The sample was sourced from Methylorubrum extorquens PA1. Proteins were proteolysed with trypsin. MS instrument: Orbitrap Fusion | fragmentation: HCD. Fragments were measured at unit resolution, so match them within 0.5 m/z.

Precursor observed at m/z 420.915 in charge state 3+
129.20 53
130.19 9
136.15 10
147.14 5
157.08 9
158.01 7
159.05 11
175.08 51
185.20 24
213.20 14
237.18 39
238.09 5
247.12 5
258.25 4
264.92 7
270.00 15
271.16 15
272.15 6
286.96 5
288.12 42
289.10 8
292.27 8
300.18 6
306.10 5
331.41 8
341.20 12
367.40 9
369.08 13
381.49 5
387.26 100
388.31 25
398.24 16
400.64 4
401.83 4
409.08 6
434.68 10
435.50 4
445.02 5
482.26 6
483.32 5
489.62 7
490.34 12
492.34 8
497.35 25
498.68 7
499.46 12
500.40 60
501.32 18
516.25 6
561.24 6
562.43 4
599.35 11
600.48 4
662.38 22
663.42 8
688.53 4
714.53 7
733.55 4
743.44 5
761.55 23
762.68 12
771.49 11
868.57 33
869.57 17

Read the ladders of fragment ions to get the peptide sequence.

The precursor ion at m/z 420.915 carries charge 3+, so its neutral mass is 1259.723 Da.

y ions: C-terminus first, starting mass water plus a proton (19.018):
y1 175.08: +156.06 = R
y2 288.12: +113.04 = L/I
y3 387.26: +99.14 = V
y4 500.40: +113.14 = L/I
y5 599.35: +98.95 = V
y6 714.53: +115.18 = D
y7 771.49: +56.96 = G
y8 868.57: +97.08 = P
Subtract the last y ion from the whole peptide (MH+): 392.16 = a stretch of undetermined residues

b series, N-terminal residue first, counted from a proton (1.007):
b? 490.34: +489.33 = a stretch of undetermined residues
b? 662.38: +172.04 = maybe A + T, or D + G; order not shown
b? 761.55: +99.17 = V

These singly charged ions give only part of the sequence: (392.16 Da)PGDVLVLR. L stands for leucine or isoleucine, which have the same mass.

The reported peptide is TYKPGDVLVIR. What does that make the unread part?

TYK accounts for the 392.16 gap (calc. 392.206).
Total: 1259.724 Da calculated, 1259.723 Da from the precursor.

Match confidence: very high
Fragment annotation: {"175.08": "y1", "288.12": "y2", "387.26": "y3", "500.40": "y4", "599.35": "y5", "300.18": "y5++", "714.53": "y6", "771.49": "y7", "868.57": "y8", "434.68": "y8++", "490.34": "b4", "662.38": "b6", "761.55": "b7", "157.08": "y1-H2O", "247.12": "b2-H2O", "743.44": "b7-H2O", "237.18": "a2", "136.15": "imm. Y", "388.31": "y3 13C", "501.32": "y4 13C", "600.48": "y5 13C", "663.42": "b6 13C", "762.68": "b7 13C", "869.57": "y8 13C"}